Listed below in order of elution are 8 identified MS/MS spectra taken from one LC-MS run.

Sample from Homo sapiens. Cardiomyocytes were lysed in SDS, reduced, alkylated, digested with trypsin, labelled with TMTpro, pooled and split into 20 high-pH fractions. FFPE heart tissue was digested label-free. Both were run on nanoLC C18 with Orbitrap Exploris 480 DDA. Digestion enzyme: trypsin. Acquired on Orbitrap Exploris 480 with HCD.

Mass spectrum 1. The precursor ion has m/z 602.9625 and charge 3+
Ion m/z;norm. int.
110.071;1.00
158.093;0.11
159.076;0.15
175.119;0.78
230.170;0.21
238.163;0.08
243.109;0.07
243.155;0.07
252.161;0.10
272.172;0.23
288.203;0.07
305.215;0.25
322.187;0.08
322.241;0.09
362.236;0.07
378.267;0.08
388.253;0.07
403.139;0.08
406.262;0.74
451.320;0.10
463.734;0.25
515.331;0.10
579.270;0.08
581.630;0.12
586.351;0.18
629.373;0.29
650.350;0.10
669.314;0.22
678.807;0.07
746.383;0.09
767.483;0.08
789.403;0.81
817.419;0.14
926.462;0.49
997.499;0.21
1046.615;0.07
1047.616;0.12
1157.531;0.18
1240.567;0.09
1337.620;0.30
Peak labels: 110.07 [imm H] | 158.09 [y1-17] | 175.12 [y1] | 243.11 [internal NQ] | 288.20 [y2] | 305.22 [whole tag] | 378.27 [a1] | 403.14 [internal C[Carbamidomethyl]NQ] | 406.26 [b1] | 463.73 [y7(2+)] | 515.33 [y4] | 579.27 [y9(2+)] | 581.63 [prec-64(3+)] | 586.35 [b3-64] | 629.37 [y5] | 650.35 [b3] | 746.38 [b4-64] | 789.40 [y6] | 817.42 [b5-64] | 926.46 [y7] | 997.50 [y8] | 1157.53 [y9] | 1240.57 [y10-64] | 1337.62 [y11-64]
Best match: [TMTpro]-TPM[Oxidation]C[Carbamidomethyl]AHC[Carbamidomethyl]NQVIR
P(correct): 99%
Mods: a TMTpro tag on the N-terminus, oxidation on M3, carbamidomethylation on C4 and carbamidomethylation on C7
Calculated monoisotopic mass: 1805.8660 Da
Precursor mass error: -0.2 ppm
Matched intensity: 78%
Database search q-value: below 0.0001
Order not shown by the fragments: P2-M3, Q9-V10

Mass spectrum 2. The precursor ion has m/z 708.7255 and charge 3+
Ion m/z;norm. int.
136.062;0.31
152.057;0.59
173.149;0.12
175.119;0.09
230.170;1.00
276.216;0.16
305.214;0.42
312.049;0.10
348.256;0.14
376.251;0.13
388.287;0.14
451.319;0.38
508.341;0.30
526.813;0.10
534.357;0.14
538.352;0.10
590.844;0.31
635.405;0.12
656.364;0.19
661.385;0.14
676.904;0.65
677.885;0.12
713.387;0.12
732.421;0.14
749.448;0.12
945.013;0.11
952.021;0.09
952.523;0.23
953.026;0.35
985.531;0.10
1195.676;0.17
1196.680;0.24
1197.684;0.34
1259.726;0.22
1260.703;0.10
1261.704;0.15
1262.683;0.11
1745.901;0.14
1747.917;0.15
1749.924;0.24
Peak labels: 305.21 [whole tag] | 451.32 [y1] | 526.81 [b4(2+)] | 534.36 [y2-64] | 590.84 [b5(2+)] | 635.41 [y3-64] | 656.36 [b6(2+)] | 713.39 [b7(2+)] | 749.45 [y4-64] | 1745.90 [y9-17]
Best match: [TMTpro]-GK[TMTpro]EEQMNTM[Oxidation]K[TMTpro]
P(correct): 90%
Mods: a TMTpro tag on the N-terminus, a TMTpro tag on K2, oxidation on M9 and a TMTpro tag on K10
Calculated monoisotopic mass: 2123.1536 Da
Precursor mass error: +0.5 ppm
Matched intensity: 23%
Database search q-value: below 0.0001
Order not shown by the fragments: G1-E4, T8-M9

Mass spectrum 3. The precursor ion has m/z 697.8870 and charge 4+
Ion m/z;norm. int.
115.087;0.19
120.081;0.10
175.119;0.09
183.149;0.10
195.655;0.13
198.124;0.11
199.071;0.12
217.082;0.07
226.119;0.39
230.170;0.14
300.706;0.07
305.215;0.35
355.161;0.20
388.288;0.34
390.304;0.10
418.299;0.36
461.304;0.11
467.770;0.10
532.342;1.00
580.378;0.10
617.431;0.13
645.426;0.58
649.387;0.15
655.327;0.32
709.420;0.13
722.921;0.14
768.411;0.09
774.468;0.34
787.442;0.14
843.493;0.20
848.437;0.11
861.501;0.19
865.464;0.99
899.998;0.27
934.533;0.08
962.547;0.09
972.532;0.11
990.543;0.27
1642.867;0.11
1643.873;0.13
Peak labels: 120.08 [imm F] | 175.12 [y1] | 198.12 [internal PQ-28] | 199.07 [internal ES-18] | 217.08 [internal ES] | 226.12 [internal PQ] | 305.22 [whole tag] | 355.16 [internal EPQ] | 390.30 [a1] | 418.30 [b1] | 532.34 [b2] | 580.38 [internal FK[TMTpro]] | 617.43 [a3] | 645.43 [b3] | 649.39 [y9(2+)] | 655.33 [y6] | 709.42 [internal EFK[TMTpro]] | 722.92 [y10(2+)] | 768.41 [y7] | 774.47 [b4] | 787.44 [y11(2+)] | 843.49 [b5-18] | 848.44 [y8-17] | 861.50 [b5] | 865.46 [y8] | 900.00 [y13(2+)] | 934.53 [internal PQEFK[TMTpro]] | 962.55 [a6] | 972.53 [b6-18] | 990.54 [b6]
Best match: [TMTpro]-INLESEPQEFK[TMTpro]PIGTAHNR
P(correct): 99%
Mods: a TMTpro tag on the N-terminus and a TMTpro tag on K11
Calculated monoisotopic mass: 2787.5165 Da
Precursor mass error: +0.9 ppm
Matched intensity: 84%
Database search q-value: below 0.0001
Order not shown by the fragments: P7-Q8, G14-N18

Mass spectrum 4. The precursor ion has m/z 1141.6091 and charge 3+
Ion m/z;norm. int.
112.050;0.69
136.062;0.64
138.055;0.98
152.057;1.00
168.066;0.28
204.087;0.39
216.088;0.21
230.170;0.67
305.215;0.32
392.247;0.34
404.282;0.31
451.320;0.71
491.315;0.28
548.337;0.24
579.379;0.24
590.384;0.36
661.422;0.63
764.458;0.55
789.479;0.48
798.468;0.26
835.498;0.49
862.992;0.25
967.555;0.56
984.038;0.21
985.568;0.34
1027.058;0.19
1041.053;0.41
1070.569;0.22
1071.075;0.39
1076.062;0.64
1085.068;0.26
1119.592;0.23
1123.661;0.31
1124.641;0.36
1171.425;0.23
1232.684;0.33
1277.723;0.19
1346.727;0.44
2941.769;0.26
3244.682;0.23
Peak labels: 305.22 [whole tag] | 404.28 [b1] | 451.32 [y1] | 491.32 [b2] | 548.34 [b3] | 579.38 [y2] | 661.42 [b4] | 764.46 [y4] | 789.48 [b5] | 835.50 [y5] | 1119.59 [b9] | 1232.68 [b10] | 1277.72 [y10] | 1346.73 [b11]
Best match: [TMTpro]-VSGLQGSDALNIQQNQTSGGSLQAGQQK[TMTpro]
P(correct): 90%
Mods: a TMTpro tag on the N-terminus and a TMTpro tag on K28
Calculated monoisotopic mass: 3421.8047 Da
Precursor mass error: +0.2 ppm
Matched intensity: 34%
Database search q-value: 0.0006
Order not shown by the fragments: G6-A9, I12-S18, G19-Q23, G25-Q26

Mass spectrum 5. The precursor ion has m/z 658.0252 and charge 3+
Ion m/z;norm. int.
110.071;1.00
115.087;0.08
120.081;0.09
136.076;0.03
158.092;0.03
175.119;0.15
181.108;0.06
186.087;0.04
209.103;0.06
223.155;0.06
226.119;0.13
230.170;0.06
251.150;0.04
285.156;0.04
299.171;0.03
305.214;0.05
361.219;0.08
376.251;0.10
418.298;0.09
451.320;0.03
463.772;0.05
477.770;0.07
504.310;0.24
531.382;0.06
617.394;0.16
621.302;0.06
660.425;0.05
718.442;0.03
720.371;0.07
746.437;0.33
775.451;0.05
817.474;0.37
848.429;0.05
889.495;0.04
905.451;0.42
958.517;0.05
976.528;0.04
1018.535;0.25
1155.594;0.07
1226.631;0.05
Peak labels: 110.07 [imm H] | 158.09 [y1-17] | 175.12 [y1] | 181.11 [internal AH-28] | 186.09 [internal GQ] | 209.10 [internal AH] | 223.16 [internal HL-28] | 251.15 [internal HL] | 285.16 [internal GQV] | 299.17 [internal LGQ] | 305.21 [whole tag] | 361.22 [y3] | 376.25 [b1] | 477.77 [b6(2+)] | 504.31 [b2] | 617.39 [b3] | 621.30 [y5] | 718.44 [a4] | 720.37 [y6] | 746.44 [b4] | 817.47 [b5] | 848.43 [y7] | 905.45 [y8] | 1018.54 [y9] | 1155.59 [y10] | 1226.63 [y11]
Best match: [TMTpro]-AQLEAHLGQVMESVR
P(correct): 99%
Mods: a TMTpro tag on the N-terminus
Calculated monoisotopic mass: 1971.0532 Da
Precursor mass error: +0.3 ppm
Matched intensity: 82%
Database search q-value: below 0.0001
Order not shown by the fragments: M11-E12, S13-V14

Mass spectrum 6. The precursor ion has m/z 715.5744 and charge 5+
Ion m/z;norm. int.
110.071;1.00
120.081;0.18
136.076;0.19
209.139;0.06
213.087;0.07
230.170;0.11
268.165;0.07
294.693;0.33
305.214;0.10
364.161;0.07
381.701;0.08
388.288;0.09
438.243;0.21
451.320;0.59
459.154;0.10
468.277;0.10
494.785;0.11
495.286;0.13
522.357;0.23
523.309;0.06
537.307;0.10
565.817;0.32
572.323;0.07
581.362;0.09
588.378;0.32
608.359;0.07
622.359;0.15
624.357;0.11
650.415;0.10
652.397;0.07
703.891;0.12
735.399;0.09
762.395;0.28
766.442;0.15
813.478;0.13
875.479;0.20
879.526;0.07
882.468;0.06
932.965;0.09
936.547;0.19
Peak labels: 110.07 [imm H] | 120.08 [imm F] | 136.08 [imm Y] | 213.09 [internal PD] | 294.69 [y2(2+)] | 305.21 [whole tag] | 364.16 [internal PEH] | 451.32 [y1] | 459.15 [internal PDMD] | 468.28 [b1] | 495.29 [y11(3+)] | 537.31 [b7(2+)] | 565.82 [b8(2+)] | 581.36 [b2] | 588.38 [y2] | 622.36 [b9(2+)] | 624.36 [y9(2+)] | 652.40 [b3] | 703.89 [b10(2+)] | 766.44 [b4] | 879.53 [b5] | 932.97 [b14(2+)] | 936.55 [b6]
Best match: [TMTpro]-YIANLGHGLYPDMDPEHVGAFVDAVHK[TMTpro]
P(correct): 99%
Mods: a TMTpro tag on the N-terminus and a TMTpro tag on K27
Calculated monoisotopic mass: 3572.8372 Da
Precursor mass error: -0.4 ppm
Matched intensity: 70%
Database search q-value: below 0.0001
Order not shown by the fragments: P11-D14, P15-E16, H17-V18, G19-V25
Probably mixed in: [TMTpro]-EAEQILATAVYQAK[TMTpro], charge 3, m/z 715.08; its peaks: 522.36 [y2] | 650.42 [y3] | 762.40 [b4] | 813.48 [y4] | 875.48 [b5]

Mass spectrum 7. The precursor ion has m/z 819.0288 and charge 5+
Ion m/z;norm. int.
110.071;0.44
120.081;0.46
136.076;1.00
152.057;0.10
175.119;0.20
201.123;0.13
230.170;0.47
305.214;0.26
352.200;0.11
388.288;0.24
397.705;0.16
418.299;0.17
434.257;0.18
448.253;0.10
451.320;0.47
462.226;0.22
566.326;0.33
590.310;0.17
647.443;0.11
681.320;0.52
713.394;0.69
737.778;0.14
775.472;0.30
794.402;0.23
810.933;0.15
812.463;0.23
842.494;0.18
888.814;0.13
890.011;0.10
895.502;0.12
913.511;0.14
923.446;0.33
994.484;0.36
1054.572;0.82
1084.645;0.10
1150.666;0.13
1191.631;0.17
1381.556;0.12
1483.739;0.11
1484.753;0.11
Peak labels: 110.07 [imm H] | 136.08 [imm Y] | 175.12 [y1] | 305.21 [whole tag] | 434.26 [b1] | 681.32 [b3] | 794.40 [b4] | 842.49 [y7] | 923.45 [b5] | 994.48 [b6] | 1054.57 [y9] | 1191.63 [y10]
Best match: [TMTpro]-ESC[Carbamidomethyl]LEAYTGIVQGLK[TMTpro]GDQENVHPDVMLVQPR
P(correct): 90%
Mods: a TMTpro tag on the N-terminus, carbamidomethylation on C3 and a TMTpro tag on K15
Calculated monoisotopic mass: 4090.1113 Da
Precursor mass error: -0.9 ppm
Matched intensity: 45%
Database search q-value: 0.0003
Order not shown by the fragments: S2-C3, Y7-V21, P23-D24, V25-P30

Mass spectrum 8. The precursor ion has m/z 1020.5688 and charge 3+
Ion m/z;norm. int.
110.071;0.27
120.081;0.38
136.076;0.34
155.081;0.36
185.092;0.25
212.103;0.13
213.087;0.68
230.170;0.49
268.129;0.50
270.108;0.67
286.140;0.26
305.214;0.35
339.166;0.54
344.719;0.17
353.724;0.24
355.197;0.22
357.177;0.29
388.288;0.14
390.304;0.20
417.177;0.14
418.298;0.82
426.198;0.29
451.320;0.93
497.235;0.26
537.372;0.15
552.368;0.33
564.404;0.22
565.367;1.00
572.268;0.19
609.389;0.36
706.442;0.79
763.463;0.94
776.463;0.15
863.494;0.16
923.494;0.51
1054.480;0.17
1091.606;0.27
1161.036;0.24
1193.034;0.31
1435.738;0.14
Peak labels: 120.08 [imm F] | 136.08 [imm Y] | 185.09 [b2] | 268.13 [b3-18] | 286.14 [b3] | 305.21 [whole tag] | 339.17 [b4-18] | 357.18 [b4] | 426.20 [b5-18] | 451.32 [y1] | 497.24 [b6-18] | 564.40 [y2] | 572.27 [b7]
Best match: [Acetyl]-AATASAGVPATVSEK[TMTpro]QEFYQLLK[TMTpro]
P(correct): 90%
Mods: acetylation on the N-terminus, a TMTpro tag on K15 and a TMTpro tag on K23
Calculated monoisotopic mass: 3058.6836 Da
Precursor mass error: +0.3 ppm
Matched intensity: 32%
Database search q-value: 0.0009
Order not shown by the fragments: A1-A2, S5-G7, V8-L21